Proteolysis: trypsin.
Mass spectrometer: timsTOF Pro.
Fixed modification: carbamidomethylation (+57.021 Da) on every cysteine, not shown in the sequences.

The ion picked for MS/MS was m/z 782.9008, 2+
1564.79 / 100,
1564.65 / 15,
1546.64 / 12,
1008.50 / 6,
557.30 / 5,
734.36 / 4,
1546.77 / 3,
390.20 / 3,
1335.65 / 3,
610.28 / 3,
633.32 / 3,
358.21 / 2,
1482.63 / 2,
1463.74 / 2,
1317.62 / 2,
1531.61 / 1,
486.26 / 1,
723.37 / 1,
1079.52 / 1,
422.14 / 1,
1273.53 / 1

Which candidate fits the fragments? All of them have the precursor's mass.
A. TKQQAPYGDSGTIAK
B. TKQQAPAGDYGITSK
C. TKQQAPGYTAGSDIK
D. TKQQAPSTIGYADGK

Answer: D
Matched ions (b and y): 7 for A, 7 for B, 7 for C and 9 for D.

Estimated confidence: 0.99
Ions assigned:
m/z 358.21: b3
m/z 390.20: y4
m/z 486.26: b4
m/z 557.30: b5
m/z 610.28: y6
m/z 723.37: y7
m/z 1008.50: y10
m/z 1335.65: y13
m/z 1463.74: y14
m/z 1564.79: prec